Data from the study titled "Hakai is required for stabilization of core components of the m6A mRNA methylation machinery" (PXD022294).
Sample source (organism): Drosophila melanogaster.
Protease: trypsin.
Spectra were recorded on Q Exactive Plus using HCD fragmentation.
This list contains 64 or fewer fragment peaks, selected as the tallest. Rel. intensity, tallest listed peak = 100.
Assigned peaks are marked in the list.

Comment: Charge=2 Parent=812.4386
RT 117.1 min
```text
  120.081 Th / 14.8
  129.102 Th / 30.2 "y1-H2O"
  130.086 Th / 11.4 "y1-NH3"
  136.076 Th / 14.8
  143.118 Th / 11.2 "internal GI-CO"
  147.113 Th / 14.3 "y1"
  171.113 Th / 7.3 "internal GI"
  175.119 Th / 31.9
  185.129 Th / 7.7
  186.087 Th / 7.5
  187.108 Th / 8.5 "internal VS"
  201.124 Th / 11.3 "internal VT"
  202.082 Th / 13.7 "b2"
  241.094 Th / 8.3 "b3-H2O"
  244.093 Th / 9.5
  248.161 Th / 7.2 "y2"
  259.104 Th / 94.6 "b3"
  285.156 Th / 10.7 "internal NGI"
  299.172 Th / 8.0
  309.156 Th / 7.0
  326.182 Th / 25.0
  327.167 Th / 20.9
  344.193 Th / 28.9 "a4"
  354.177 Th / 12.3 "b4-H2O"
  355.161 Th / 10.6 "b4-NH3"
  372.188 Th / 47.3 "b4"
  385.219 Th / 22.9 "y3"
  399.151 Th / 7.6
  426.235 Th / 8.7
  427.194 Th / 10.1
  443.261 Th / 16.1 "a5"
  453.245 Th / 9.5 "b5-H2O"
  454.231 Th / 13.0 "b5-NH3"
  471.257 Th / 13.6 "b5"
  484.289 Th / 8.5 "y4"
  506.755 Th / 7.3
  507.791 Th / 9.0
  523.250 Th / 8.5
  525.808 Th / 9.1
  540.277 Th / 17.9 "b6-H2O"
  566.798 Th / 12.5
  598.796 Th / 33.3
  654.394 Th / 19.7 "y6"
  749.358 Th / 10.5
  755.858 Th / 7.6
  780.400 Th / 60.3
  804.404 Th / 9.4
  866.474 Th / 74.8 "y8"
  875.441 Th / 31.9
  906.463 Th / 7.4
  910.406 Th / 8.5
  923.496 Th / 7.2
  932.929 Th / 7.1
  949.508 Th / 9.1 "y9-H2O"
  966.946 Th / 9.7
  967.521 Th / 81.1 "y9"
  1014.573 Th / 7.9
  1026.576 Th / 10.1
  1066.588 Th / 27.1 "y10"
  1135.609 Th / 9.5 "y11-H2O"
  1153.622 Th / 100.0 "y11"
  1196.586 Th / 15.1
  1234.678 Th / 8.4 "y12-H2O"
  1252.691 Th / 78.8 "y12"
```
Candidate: SNGIVSVTPDGLVHTK
Chance of being right: 99%
Molecular formula: C70H118N20O24
Theoretical neutral mass: 1622.8628 Da
Precursor error: -0.1 ppm
Bonds covered: 12 of 15
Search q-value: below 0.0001
Source protein: Nuclear pore membrane glycoprotein 210 (Gp210, A1Z6H7)
Residues whose order the peaks leave open: S1-N2, P9-D10, G11-L12